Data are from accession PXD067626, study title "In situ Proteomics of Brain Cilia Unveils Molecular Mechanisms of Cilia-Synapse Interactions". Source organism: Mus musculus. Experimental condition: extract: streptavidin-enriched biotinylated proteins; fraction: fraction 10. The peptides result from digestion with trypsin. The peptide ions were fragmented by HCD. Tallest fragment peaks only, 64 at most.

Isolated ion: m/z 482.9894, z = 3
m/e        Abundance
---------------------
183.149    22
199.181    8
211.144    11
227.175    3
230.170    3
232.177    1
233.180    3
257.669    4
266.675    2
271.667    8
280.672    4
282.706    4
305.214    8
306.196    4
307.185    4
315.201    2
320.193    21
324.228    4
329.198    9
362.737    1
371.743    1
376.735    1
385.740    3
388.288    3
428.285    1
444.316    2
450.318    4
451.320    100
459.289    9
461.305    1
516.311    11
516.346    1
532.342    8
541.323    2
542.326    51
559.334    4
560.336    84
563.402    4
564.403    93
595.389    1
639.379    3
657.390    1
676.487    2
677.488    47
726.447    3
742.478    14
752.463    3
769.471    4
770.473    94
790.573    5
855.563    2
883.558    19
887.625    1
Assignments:
y1: 451.320
y2: 564.403
y2++: 282.706
y3: 677.488
y4: 790.573
y5: 887.625
y5++: 444.316
b2: 459.289
b3: 560.336
b4: 657.390
b5: 770.473
b6: 883.558
b3-H2O: 542.326
b4-H2O: 639.379
b5-H2O: 752.463
a3: 532.342
a5: 742.478
a6: 855.563
internal PI-CO: 183.149
internal II-CO: 199.181
internal PI: 211.144
internal II: 227.175
internal PII: 324.228
whole tag: 305.214
Best candidate: (tmtpro)-PGTPIILK(tmtpro) (confidence 0.99)
Mods: a TMTpro tag on the N-terminus and a TMTpro tag on K8
Formula: C56[13C]14H121N11[15N]4O16
Theoretical neutral mass: 1445.9467 Da
Error: -0.2 ppm
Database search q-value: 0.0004
Precursor neutral mass: 1445.946 Da
Order not fixed by the main ion series: P1-G2